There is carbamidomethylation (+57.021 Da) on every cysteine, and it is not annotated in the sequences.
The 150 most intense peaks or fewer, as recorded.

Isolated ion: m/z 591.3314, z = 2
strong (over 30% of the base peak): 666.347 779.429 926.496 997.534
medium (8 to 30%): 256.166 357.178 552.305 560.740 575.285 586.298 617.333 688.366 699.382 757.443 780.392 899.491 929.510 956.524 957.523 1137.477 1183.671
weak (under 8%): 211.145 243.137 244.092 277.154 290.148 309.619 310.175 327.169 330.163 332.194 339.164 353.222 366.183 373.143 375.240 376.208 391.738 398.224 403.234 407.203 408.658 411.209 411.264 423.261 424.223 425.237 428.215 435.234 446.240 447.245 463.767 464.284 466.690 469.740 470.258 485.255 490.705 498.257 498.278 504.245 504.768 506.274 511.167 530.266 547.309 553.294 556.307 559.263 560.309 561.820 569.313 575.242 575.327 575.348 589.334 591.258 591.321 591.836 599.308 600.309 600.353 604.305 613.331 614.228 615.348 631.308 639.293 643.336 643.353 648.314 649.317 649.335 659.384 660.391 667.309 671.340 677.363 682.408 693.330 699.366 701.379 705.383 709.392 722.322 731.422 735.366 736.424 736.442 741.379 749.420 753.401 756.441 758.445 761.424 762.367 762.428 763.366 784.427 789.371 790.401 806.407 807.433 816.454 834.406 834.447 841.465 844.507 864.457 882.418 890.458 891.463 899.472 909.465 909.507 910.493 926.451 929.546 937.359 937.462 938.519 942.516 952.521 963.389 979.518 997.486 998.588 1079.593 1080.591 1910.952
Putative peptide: ALAFLNELYK (prob. 99%)
Calculated mass: 1180.6492 Da | Error: -0.8 ppm | Share of listed intensity explained: 48% | Bond coverage: 7 of 9 | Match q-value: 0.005 | Measured neutral mass: 1180.648 Da
Peak labels: [(310.175, "y2"), (423.261, "y3"), (552.305, "y4"), (666.347, "y5"), (779.429, "y6"), (926.496, "y7"), (997.534, "y8"), (256.166, "b3"), (403.234, "b4"), (761.424, "y6-H2O"), (909.465, "y7-NH3"), (979.518, "y8-H2O"), (613.331, "b6-NH3"), (375.240, "a4"), (244.092, "int. NE"), (277.154, "int. LY"), (339.164, "int. LNE-H2O"), (357.178, "int. LNE"), (446.240, "int. AFLN"), (470.258, "int. LNEL"), (504.245, "int. FLNE"), (762.428, "y6-H2O isotope")]

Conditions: Species sampled: Adineta vaga. Experimental condition: material: whole animal soluble protein extract. The protease used was trypsin. What were the spectra measured on? timsTOF Pro.